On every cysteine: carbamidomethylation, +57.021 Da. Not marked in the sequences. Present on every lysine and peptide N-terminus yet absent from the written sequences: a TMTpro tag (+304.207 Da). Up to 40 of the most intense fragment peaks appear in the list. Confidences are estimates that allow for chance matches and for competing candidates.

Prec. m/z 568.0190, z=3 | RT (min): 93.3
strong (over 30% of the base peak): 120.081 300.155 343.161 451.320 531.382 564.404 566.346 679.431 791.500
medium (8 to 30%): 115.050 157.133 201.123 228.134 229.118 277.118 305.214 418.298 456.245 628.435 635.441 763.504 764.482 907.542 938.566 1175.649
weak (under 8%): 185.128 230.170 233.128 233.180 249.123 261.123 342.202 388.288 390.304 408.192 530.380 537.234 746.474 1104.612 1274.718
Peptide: IIPYFEALK
Confidence: secure, 99%
Modifications: only the fixed ones
Formula: C71[13C]14H134N12[15N]4O19
Theoretical neutral mass: 1701.0362 Da
Precursor error: -0.6 ppm
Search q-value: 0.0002
Residues whose order the peaks leave open: none
Matched peaks: 451.320 [y1]; 564.404 [y2]; 635.441 [y3]; 764.482 [y4]; 418.298 [b1]; 531.382 [b2]; 628.435 [b3]; 791.500 [b4]; 938.566 [b5]; 746.474 [y4-H2O]; 390.304 [a1]; 763.504 [a4]; 157.133 [AL-CO internal]; 185.128 [AL internal]; 233.128 [PY-CO internal]; 249.123 [FE-CO internal]; 261.123 [PY internal]; 277.118 [FE internal]; 408.192 [PYF internal]; 537.234 [PYFE internal]; 120.081 [F immonium]; 305.214 [intact tag]

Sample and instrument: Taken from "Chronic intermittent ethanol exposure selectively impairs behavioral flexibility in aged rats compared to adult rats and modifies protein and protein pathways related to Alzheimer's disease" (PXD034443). Material from Rattus norvegicus was analysed. Experimental condition: material: hippocampus; time: aged (70 weeks old at start); tmt mix: ethanol gavage and water gavage rats; fraction: 20. Digestion protease: trypsin. Note that the instrument was Q Exactive HF.